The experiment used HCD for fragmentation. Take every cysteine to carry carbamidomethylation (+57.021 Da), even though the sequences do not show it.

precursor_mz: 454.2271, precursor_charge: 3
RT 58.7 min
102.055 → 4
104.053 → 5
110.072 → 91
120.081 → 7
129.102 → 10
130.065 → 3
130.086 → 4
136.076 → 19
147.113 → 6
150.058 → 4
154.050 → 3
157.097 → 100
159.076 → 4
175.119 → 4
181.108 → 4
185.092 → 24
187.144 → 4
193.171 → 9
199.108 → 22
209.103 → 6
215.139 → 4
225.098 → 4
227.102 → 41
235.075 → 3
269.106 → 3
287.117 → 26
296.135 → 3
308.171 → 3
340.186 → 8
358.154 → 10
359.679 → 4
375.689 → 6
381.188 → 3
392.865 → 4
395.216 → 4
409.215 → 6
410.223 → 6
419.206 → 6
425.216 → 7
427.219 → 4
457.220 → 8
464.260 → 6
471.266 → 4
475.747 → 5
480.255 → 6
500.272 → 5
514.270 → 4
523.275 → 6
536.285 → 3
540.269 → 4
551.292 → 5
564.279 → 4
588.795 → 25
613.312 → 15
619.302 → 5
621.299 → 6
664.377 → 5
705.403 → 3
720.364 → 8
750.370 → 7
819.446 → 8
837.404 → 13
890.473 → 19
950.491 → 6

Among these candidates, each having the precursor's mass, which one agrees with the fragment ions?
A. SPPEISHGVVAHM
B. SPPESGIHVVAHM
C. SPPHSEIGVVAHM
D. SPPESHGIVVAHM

Best fit: A

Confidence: 99%
Fragment annotation: {"a2+": 157.097, "immonium H": 110.072, "PE internal": 227.102, "y2+": 287.117, "y11++": 588.795, "b2+": 185.092, "PE-CO internal": 199.108, "y6+": 613.312, "y8+": 837.404, "y3+": 358.154, "y4+": 457.220, "PEI internal": 340.186, "y7+": 750.370, "y12+++": 425.216, "y7++": 375.689, "y9+": 950.491, "y8++": 419.206, "AH internal": 209.103, "PEISHG internal": 621.299, "y9++": 475.747, "immonium M": 104.053, "PEISH internal": 564.279, "y1+": 150.058, "immonium E": 102.055, "y11+++": 392.865, "y10++": 540.269, "SH internal": 225.098, "AH-CO internal": 181.108, "PEIS internal": 427.219, "SHGV internal": 381.188, "y2-H2O+": 269.106, "VAH internal": 308.171}